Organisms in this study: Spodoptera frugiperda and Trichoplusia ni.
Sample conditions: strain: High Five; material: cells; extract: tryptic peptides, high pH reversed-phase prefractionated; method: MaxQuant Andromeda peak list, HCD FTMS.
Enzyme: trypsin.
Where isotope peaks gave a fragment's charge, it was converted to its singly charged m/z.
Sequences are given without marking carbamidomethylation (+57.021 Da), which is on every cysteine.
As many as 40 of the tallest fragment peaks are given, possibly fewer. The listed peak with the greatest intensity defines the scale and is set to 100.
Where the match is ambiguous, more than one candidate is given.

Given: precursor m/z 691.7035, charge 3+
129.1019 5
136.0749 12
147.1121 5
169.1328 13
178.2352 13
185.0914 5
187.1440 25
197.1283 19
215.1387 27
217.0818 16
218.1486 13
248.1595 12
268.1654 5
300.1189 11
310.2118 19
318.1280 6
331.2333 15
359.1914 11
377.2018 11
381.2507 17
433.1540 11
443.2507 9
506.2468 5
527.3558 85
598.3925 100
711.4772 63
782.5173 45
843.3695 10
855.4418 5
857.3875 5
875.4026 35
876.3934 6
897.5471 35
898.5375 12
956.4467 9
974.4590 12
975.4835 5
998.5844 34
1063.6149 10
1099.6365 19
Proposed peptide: LTLDTSEDVTTDAIAPVIAK (99%)
Chemical formula: C90H153N21O34 | Precursor mass error: -0.1 ppm | Explained intensity: 83% | Measured neutral mass: 2072.089 Da | Stretches of unproven order: L1-T2, L3-D4, T5-D8, P16-V17
Fragment assignments:
129.1019,y1-H2O+
147.1121,y1+
187.1440,a2+
197.1283,b2-H2O+
215.1387,b2+
217.0818,internal DT
218.1486,y2+
268.1654,internal APV
300.1189,internal TSE-H2O
310.2118,b3-H2O+
318.1280,internal TSE
331.2333,y3+
381.2507,internal IAPV
433.1540,internal DTSE
443.2507,b4+
527.3558,y5+
598.3925,y6+
711.4772,y7+
782.5173,y8+
857.3875,b8-H2O+
875.4026,b8+
897.5471,y9+
956.4467,b9-H2O+
974.4590,b9+
998.5844,y10+
1099.6365,y11+